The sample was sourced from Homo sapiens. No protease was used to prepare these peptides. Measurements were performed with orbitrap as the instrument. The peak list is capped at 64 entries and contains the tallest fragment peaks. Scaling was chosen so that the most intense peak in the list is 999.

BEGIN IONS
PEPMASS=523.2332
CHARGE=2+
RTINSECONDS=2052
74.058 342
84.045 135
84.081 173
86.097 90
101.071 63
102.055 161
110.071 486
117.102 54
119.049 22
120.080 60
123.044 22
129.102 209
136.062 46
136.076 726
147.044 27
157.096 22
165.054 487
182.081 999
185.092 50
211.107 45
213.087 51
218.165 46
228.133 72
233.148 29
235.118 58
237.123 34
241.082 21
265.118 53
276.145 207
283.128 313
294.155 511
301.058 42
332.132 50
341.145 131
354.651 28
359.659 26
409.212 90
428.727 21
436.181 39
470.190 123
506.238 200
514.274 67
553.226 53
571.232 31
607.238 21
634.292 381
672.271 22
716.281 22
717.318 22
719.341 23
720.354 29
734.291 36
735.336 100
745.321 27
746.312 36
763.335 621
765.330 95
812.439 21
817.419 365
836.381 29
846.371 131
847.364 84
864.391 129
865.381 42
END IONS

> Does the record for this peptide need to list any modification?
No reportable modification.

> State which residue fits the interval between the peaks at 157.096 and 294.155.
Observed difference: 137.059. Matching residue: histidine (H). Residue mass: 137.059.

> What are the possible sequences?
GVHPDQETY [almost certain, 99%]

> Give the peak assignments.
84.045 immonium E-H2O | 101.071 immonium Q | 102.055 immonium E | 110.071 immonium H | 129.102 a2 | 136.076 immonium Y | 157.096 b2 | 182.081 y1 | 185.092 PD-CO internal | 213.087 PD internal | 235.118 HP internal | 265.118 y2-H2O | 276.145 b3-H2O | 283.128 y2 | 294.155 b3 | 341.145 PDQ internal | 436.181 y7-H2O++ | 470.190 PDQE internal | 506.238 b5 | 571.232 PDQET internal | 634.292 b6 | 734.291 y6-H2O | 735.336 a7 | 745.321 b7-H2O | 746.312 b7-NH3 | 763.335 b7 | 846.371 b8-H2O | 847.364 b8-NH3

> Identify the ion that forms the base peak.
Peak m/z 182.081 -> y1: the last residue (Y), charge 1+.

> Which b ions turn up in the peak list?
b2, b3, b5, b6 and b7.

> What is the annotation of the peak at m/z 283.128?
The signal at m/z 283.128 is annotated y2: the last 2 residues (TY), charge 1+.